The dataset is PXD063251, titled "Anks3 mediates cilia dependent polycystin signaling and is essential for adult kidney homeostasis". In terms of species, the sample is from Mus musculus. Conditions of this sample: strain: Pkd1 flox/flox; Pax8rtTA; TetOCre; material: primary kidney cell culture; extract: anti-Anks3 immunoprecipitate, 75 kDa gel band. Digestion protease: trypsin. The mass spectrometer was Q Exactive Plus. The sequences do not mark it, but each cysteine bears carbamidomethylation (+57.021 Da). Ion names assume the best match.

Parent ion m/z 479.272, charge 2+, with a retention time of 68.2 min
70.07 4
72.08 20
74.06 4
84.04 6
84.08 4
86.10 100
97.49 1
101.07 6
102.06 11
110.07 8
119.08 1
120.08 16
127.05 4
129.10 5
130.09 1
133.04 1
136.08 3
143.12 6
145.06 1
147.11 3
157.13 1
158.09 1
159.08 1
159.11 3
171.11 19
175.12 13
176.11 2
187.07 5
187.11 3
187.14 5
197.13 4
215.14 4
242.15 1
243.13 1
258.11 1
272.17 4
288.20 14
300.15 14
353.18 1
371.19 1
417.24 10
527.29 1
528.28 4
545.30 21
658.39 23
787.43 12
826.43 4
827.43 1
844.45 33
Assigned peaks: 175.12: y1, 288.20: y2, 417.24: y3, 545.30: y4, 658.39: y5, 787.43: y6, 844.45: y7, 171.11: b2, 300.15: b3, 158.09: y1-NH3, 527.29: y4-H2O, 528.28: y4-NH3, 826.43: y7-H2O, 827.43: y7-NH3, 143.12: a2, 159.08: internal GE-CO, 187.07: internal GE, 215.14: internal EL-CO, 242.15: internal LQ, 243.13: internal EL, 258.11: internal QE, 353.18: internal ELQ-H2O, 371.19: internal ELQ, 84.04: imm(E-H2O), 86.10: imm(L/I), 101.07: imm(Q), 102.06: imm(E)
Suggested sequence: LGELQELR
P(correct): 99%
PTMs: none
Explained intensity: 76%
Backbone bonds with an ion: 7 of 7
Protein match: Protein Hook homolog 2 (Hook2, Q7TMK6)
Position in protein: 321-328
Neutral mass: 956.529 Da
Residues whose order the peaks leave open: none